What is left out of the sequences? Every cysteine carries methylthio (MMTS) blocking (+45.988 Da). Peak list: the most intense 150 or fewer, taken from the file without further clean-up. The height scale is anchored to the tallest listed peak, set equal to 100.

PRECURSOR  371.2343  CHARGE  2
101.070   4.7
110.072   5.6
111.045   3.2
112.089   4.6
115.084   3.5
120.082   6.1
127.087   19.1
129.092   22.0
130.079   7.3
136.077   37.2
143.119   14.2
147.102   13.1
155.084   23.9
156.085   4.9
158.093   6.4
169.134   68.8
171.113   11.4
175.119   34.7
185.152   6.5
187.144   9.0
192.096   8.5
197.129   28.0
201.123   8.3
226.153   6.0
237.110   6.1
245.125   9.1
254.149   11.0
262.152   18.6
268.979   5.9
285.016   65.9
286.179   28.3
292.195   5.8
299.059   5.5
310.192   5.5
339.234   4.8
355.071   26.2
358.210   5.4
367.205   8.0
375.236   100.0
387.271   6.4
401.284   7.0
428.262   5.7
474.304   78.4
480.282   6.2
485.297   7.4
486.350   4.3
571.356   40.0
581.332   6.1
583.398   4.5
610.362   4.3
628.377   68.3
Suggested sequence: LGPVISR
Confidence in the match: near certain, 99%
PTMs: none; Intensity explained: 59%; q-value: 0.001; Neutral mass: 740.454 Da; Stretches of unproven order: none
Peak assignments:
y3+ 375.236
y4+ 474.304
int(PV-CO) 169.134
y6+ 628.377
y5+ 571.356
y1+ 175.119
y5++ 286.179
int(PV) 197.129
y2+ 262.152
a2+ 143.119
b2+ 171.113
int(GPV) 254.149
y2-NH3+ 245.125
int(IS) 201.123
y1-NH3+ 158.093
y3-NH3+ 358.210
y6-H2O+ 610.362

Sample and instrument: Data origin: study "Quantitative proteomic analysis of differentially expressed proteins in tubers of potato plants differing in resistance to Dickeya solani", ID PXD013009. The sample was prepared from Solanum tuberosum. Sample conditions: material: tuber tissue. Peptides were generated by digestion with trypsin. Spectra were acquired on Q Exactive.